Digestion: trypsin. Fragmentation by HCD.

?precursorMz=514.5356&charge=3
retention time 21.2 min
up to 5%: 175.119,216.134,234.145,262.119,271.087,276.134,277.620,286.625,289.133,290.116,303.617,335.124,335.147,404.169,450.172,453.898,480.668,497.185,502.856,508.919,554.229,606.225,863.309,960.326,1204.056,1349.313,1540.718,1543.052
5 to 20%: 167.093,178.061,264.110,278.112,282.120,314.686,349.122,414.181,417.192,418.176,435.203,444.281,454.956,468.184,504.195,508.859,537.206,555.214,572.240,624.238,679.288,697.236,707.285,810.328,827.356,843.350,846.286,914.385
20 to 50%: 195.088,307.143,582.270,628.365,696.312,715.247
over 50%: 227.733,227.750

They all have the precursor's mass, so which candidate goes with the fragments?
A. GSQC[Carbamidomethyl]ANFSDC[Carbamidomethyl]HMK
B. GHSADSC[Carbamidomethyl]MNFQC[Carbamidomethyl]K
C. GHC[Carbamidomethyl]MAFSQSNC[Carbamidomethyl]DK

B, i.e. GHSADSC[Carbamidomethyl]MNFQC[Carbamidomethyl]K.

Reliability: confident, 99%
Fragment matches:
mz,ion
696.312,y5
715.247,b7
307.143,y2
582.270,y4
195.088,b2
468.184,b5
827.356,y6
555.214,b6
418.176,y3-NH3
697.236,b7-H2O
417.192,y3-H2O
679.288,y5-NH3
435.203,y3
278.112,b6²⁺
349.122,b7-H2O²⁺
282.120,b3
537.206,b6-H2O
167.093,a2
508.859,p-NH3³⁺
414.181,y6²⁺
264.110,b3-H2O
810.328,y6-NH3
846.286,b8
480.668,b9²⁺
450.172,b5-H2O
276.134,internal-FQ
262.119,internal-NF
335.147,b4-H2O
289.133,y2-H2O
290.116,y2-NH3
960.326,b9